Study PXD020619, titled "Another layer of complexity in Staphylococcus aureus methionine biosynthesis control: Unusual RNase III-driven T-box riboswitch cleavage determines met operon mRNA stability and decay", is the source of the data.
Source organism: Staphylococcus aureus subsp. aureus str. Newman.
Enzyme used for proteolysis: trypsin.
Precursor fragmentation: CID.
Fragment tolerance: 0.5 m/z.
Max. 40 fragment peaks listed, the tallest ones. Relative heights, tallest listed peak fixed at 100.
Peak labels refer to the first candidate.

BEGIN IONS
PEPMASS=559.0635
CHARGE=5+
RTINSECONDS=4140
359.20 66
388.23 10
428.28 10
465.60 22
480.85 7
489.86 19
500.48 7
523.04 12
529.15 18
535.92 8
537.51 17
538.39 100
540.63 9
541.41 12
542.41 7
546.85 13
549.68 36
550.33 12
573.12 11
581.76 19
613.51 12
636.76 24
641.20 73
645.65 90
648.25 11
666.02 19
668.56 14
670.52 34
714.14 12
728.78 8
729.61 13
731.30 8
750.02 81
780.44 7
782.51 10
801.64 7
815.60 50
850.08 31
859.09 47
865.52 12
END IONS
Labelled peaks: 538.39 [y11++], 750.02 [b12++], 815.60 [b13++], 859.09 [b14++], 850.08 [b14-H2O++], 581.76 [y12++], 489.86 [y10++], 668.56 [b11++], 550.33 [b5], 523.04 [b9++], 648.25 [y6], 388.23 [y3-NH3 or y12+++], 728.78 [y14++], 500.48 [b12+++]
Plausible peptides: {"LVEAHDIEHQYYMSPGGTDGGEIHK[+8.0142]": "90%"}
PTMs: a heavy SILAC label on K25
Intensity explained: 43%
Backbone bonds with an ion: 8 of 24
Protein: Glutamyl-aminopeptidase (NWMN_1638, A0A0H3KH34)
Position in protein: 280-304
Taxon: Staphylococcus aureus
Measured neutral mass: 2790.281 Da
Stretches of unproven order: L1-H5, D6-H9, Q10-Y11, G16-D19, G20-K25